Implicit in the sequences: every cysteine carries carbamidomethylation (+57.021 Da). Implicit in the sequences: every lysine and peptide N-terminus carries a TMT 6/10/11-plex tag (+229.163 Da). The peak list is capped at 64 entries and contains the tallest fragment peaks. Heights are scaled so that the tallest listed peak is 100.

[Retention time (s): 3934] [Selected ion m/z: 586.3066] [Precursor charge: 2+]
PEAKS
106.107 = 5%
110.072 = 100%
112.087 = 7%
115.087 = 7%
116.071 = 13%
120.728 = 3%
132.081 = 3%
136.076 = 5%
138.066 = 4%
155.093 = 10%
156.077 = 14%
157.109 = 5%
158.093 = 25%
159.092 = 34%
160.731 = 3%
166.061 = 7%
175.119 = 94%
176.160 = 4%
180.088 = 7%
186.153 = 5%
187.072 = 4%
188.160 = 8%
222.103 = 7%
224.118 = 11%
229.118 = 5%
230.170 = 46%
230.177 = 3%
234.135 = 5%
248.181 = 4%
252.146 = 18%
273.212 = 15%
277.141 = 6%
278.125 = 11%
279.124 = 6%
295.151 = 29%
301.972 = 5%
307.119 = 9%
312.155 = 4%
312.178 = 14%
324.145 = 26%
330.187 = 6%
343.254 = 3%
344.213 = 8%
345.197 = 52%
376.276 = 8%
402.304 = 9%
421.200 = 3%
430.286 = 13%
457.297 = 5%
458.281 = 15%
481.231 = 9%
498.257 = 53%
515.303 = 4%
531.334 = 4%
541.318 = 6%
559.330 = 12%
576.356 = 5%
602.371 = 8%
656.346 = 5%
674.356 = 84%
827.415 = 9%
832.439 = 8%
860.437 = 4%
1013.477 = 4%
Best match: DLTDWHR
Estimated confidence: 99%
Other candidates: n/a
Modified residues: only the fixed ones
Monoisotopic mass: 1170.5985 Da
Error: +0.2 ppm
Explained intensity: 70%
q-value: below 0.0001
Species: Drosophila melanogaster
Precursor neutral mass: 1170.599 Da
Annotated peaks:
* 175.119 = y1
* 312.178 = y2
* 498.257 = y3
* 827.415 = y6
* 345.197 = b1
* 458.281 = b2
* 559.330 = b3
* 674.356 = b4
* 860.437 = b5
* 157.109 = y1-H2O
* 158.093 = y1-NH3
* 295.151 = y2-NH3
* 481.231 = y3-NH3
* 541.318 = b3-H2O
* 656.346 = b4-H2O
* 430.286 = a2
* 531.334 = a3
* 832.439 = a5
* 324.145 = int WH
* 110.072 = immonium H
* 112.087 = immonium R-NH3
* 159.092 = immonium W
* 230.170 = intact tag

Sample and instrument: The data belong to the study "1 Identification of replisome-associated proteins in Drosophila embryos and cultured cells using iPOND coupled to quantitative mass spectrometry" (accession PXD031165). Origin (species): Drosophila melanogaster. Recorded for this sample: material: whole embryos; time: 3-5 h after egg laying (post-MZT); extract: iPOND streptavidin pull-down of EdU-labelled nascent chromatin; multiplexed conditions: EdU pulse and thymidine chase replicates. enzyme=trypsin. Acquired with HCD fragmentation.